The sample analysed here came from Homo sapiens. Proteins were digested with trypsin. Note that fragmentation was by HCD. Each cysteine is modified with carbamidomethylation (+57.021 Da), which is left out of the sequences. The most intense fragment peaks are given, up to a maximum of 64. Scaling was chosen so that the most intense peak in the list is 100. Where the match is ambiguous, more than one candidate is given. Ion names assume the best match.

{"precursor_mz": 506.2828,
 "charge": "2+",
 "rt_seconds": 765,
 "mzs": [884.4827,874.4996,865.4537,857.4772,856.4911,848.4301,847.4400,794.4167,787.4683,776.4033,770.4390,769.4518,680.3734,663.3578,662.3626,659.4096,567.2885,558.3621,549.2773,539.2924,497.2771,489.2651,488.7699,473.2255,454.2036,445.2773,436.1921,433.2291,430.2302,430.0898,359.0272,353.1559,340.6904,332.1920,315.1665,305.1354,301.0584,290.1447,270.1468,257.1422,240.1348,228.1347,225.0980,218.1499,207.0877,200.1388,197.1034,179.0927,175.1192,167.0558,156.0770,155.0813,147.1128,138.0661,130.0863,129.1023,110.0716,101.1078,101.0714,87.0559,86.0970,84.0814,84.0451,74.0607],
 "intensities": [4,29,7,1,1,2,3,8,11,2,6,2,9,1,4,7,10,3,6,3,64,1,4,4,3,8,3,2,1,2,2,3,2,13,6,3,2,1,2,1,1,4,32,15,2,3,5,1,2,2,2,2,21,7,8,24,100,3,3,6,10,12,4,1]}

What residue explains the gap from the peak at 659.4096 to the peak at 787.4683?
The spacing comes out at 128.0587. That corresponds to glutamine (Q), residue mass 128.0586.

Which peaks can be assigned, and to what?
y1 +K = 147.1128, y2 +A = 218.1499, y3 +N = 332.1920, y4 +L = 445.2773, y5 +I = 558.3621, y6 +T = 659.4096, y7 +Q = 787.4683, y8 +S = 874.4996, b2 +HS = 225.0980, b3 +Q = 353.1559, b4 +T = 454.2036, b5 +I = 567.2885, b6 +L = 680.3734, b6++ = 340.6904, b7 +N = 794.4167, b8 +A = 865.4537, b8++ = 433.2291, y1-H2O = 129.1023, y1-NH3 = 130.0863, y2-H2O = 200.1388, y3-NH3 = 315.1665, y7-H2O = 769.4518, y7-NH3 = 770.4390, y8-H2O = 856.4911, y8-NH3 = 857.4772, b2-H2O = 207.0877, b4-H2O = 436.1921, b5-H2O = 549.2773, b6-H2O = 662.3626, b7-H2O = 776.4033, b8-H2O = 847.4400, b8-NH3 = 848.4301, a2 = 197.1034, a5 = 539.2924, p-H2O++ = 497.2771, int(LN) = 228.1347, int(SQTI) = 430.2302, imm T = 74.0607, imm Q-NH3 = 84.0451, imm K-NH3 = 84.0814, imm L/I = 86.0970, imm N = 87.0559, imm Q = 101.0714, imm K = 101.1078, imm H = 110.0716

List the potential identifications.
HSQTILNAK (confidence 99%)

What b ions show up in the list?
b2, b3, b4, b5, b6, b7 and b8.

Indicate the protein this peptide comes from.
E3 ubiquitin-protein ligase Arkadia (RNF111, Q6ZNA4), residues 165 to 173.

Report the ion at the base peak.
m/z 110.0716 is assigned as imm H, that is, the immonium ion of histidine.